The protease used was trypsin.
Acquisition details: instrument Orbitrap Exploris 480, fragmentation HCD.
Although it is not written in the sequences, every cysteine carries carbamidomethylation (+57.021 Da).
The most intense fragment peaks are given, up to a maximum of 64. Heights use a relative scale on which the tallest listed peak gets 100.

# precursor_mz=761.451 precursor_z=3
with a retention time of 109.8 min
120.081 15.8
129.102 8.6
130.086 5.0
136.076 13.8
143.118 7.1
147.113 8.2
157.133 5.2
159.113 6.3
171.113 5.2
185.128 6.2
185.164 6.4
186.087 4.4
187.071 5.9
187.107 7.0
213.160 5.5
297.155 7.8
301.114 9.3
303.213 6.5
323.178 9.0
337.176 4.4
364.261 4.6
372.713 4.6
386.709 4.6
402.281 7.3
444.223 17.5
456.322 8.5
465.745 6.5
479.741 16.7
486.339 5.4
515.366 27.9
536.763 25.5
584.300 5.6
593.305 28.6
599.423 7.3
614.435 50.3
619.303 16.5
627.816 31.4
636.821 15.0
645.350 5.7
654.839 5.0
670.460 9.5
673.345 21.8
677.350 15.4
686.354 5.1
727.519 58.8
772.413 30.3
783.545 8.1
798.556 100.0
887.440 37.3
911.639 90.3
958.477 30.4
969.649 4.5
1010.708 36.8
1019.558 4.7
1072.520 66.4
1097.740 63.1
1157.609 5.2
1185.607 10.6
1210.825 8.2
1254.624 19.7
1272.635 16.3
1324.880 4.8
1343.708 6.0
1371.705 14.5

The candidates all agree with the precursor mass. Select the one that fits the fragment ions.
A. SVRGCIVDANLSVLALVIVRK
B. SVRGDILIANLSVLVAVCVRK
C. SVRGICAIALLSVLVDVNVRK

Answer A: SVRGCIVDANLSVLALVIVRK.

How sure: 0.99
Explained peaks:
- 129.10: y1-H2O
- 130.09: y1-NH3
- 147.11: y1
- 157.13: internal-LA-CO
- 159.11: a2
- 185.13: internal-LA
- 185.16: internal-IV-CO
- 186.09: internal-AN
- 187.07: internal-DA
- 187.11: b2
- 213.16: internal-IV
- 301.11: internal-DAN
- 303.21: y2
- 337.18: b6 2+
- 364.26: y6 2+
- 386.71: b7 2+
- 402.28: y3
- 444.22: b8 2+
- 456.32: y8 2+
- 479.74: b9 2+
- 515.37: y4
- 536.76: b10 2+
- 584.30: b11-H2O 2+
- 593.31: b11 2+
- 614.44: y5
- 627.82: b12-H2O 2+
- 636.82: b12 2+
- 645.35: a6
- 673.35: b6
- 677.35: b13-H2O 2+
- 686.35: b13 2+
- 727.52: y6
- 772.41: b7
- 798.56: y7
- 887.44: b8
- 911.64: y8
- 958.48: b9
- 1010.71: y9
- 1072.52: b10
- 1097.74: y10
- 1157.61: a11
- 1185.61: b11
- 1210.83: y11
- 1254.62: b12-H2O
- 1272.64: b12
- 1343.71: a13
- 1371.71: b13